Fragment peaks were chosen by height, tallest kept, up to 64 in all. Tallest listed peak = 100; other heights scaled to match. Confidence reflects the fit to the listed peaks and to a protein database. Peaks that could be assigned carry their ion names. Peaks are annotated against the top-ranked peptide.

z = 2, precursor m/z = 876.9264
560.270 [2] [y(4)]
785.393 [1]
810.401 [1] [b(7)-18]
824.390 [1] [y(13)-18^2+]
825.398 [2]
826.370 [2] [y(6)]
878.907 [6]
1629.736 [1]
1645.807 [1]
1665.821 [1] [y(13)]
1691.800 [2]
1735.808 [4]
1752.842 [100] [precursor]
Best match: SPLNK[Carboxymethyl]TEVHESYYK, unlikely
Observed mass: 1751.838 Da

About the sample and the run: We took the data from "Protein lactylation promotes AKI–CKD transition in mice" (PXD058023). Sample source (organism): Mus musculus. Recorded for this sample: material: kidney. Digestion of the proteins employed trypsin. Instrument for these spectra: timsTOF Pro. These are deconvoluted peaks, so an ion of higher charge, the precursor included, can appear at its 1+ m/z.